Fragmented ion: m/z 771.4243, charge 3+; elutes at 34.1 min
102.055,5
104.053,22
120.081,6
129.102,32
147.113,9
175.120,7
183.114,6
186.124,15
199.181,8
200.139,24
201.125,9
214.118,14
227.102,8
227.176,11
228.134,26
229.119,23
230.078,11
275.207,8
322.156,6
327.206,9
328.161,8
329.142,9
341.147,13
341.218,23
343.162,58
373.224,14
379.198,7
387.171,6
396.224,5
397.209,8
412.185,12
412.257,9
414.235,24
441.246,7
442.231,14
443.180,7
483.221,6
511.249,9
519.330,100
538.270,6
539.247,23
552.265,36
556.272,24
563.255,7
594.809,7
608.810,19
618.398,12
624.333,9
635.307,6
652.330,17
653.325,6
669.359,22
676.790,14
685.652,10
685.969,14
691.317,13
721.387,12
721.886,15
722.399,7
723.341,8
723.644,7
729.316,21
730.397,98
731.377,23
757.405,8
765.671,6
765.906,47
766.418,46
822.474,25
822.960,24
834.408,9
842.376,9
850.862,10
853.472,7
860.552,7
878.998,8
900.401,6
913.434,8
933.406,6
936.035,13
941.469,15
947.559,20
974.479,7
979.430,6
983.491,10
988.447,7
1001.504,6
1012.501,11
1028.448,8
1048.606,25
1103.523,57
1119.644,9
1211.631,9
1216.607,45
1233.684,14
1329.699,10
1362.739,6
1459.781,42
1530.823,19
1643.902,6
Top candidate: IDNVNIIAPENATSELVPFKK [0.99]
Formula: C104H170N26O33 | Mass error: +3.8 ppm | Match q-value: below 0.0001 | Protein: DUF695 domain-containing protein (Celly_1455, F0RIF1) | Position in protein: 182-202 | Taxon: Cellulophaga lytica | Observed mass: 2311.251 Da | Order not shown by the fragments: I1-D2, S14-L16, P18-F19
Matched peaks: 102.055 -> Imm-E | 120.081 -> Imm-F | 129.102 -> y1-H2O | 147.113 -> y1 | 186.124 -> int(NV-CO) | 199.181 -> int(II-CO) | 200.139 -> int(NI-CO) | 201.125 -> a2 | 214.118 -> int(NV) | 227.102 -> int(PE) | 227.176 -> int(II) | 228.134 -> int(NI) | 229.119 -> b2 | 230.078 -> int(DN) | 275.207 -> y2 | 327.206 -> int(VNI) | 328.161 -> int(NVN) | 341.147 -> int(PEN) | 341.218 -> int(NII) | 343.162 -> b3 | 373.224 -> int(PFK) | 412.185 -> int(APEN) | 412.257 -> int(NIIA) | 414.235 -> a4 | 441.246 -> int(NVNI) | 442.231 -> b4 | 519.330 -> y4 | 539.247 -> b5-NH3 | 556.272 -> b5 | 618.398 -> y5 | 652.330 -> b6-NH3 | 669.359 -> b6 | 721.387 -> y13-H2O(2+) | 721.886 -> y13-NH3(2+) | 730.397 -> y13(2+) | 757.405 -> y14-NH3(2+) | 765.906 -> y14(2+) | 853.472 -> b8 | 878.998 -> y16(2+) | 947.559 -> y8 | 1048.606 -> y9 | 1119.644 -> y10 | 1233.684 -> y11 | 1362.739 -> y12 | 1459.781 -> y13 | 1530.823 -> y14 | 1643.902 -> y15

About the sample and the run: Organisms in this study: Cellulophaga lytica and Pseudosulfitobacter pseudonitzschiae. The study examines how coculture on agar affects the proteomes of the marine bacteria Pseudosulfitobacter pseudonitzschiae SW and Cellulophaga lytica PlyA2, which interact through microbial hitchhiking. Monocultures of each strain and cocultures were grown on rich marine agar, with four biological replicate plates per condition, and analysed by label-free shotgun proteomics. Recorded for this sample: material: cells from agar colonies; medium: RMAR agar (1.2% agar). The protein sample was treated with trypsin for digestion. Setup: Orbitrap Exploris 480, HCD.